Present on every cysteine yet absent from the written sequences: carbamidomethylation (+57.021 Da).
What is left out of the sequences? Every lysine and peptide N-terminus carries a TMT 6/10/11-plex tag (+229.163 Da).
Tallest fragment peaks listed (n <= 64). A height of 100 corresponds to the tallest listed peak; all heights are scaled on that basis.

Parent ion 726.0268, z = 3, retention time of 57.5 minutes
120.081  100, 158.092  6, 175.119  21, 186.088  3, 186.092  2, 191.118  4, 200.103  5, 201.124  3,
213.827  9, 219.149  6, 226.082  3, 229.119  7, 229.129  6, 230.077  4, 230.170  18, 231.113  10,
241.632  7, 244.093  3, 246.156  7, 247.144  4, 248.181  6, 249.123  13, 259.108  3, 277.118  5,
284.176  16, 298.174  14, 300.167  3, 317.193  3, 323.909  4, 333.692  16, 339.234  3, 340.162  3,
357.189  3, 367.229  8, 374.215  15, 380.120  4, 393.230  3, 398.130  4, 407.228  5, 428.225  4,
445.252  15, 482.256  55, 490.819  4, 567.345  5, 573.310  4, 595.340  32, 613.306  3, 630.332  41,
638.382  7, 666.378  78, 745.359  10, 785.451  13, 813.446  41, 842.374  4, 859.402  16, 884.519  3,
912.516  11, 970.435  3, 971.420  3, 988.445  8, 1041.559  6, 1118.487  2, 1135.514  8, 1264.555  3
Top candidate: HDIAFVEFENDGQAGAAR
Posterior probability: 0.99
PTMs: only the fixed ones | Precursor mass error: +1.7 ppm | Bond coverage: 17 of 17 | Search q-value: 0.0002 | Protein's organism: Mus musculus
Matched peaks: 175.119 y1 +R, 246.156 y2 +A, 317.193 y3 +A, 374.215 y4 +G, 445.252 y5 +A, 573.310 y6 +Q, 630.332 y7 +G, 745.359 y8 +D, 859.402 y9 +N, 988.445 y10 +E, 1135.514 y11 +F, 1264.555 y12 +E, 367.229 b1 +H, 482.256 b2 +D, 241.632 b2^2+, 595.340 b3 +I, 298.174 b3^2+, 666.378 b4 +A, 333.692 b4^2+, 813.446 b5 +F, 407.228 b5^2+, 912.516 b6 +V, 1041.559 b7 +E, 158.092 y1-NH3, 229.129 y2-NH3, 300.167 y3-NH3, 357.189 y4-NH3, 428.225 y5-NH3, 613.306 y7-NH3, 842.374 y9-NH3, 970.435 y10-H2O, 971.420 y10-NH3, 1118.487 y11-NH3, 339.234 a1, 567.345 a3, 638.382 a4, 785.451 a5, 884.519 a6, 186.088 int GQ, 200.103 int QA, 201.124 int DI-CO, 219.149 int FV-CO, 226.082 int EN-H2O, 229.119 int DI, 230.077 int ND, 244.093 int EN, 247.144 int FV, 249.123 int EF-CO, 259.108 int EF-H2O, 277.118 int EF, 120.081 imm(F), 230.170 whole tag

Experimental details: The sample is from Mus musculus. Sample conditions: run type: fraction series; material: hippocampus; time: 12 months of age; extract: RIPA-insoluble fraction (8 M urea, 2% SDS); tmt mix: wild type and N40K transgenic; fraction: 30. Digestion was done with trypsin. Acquisition details: instrument Q Exactive HF, fragmentation HCD.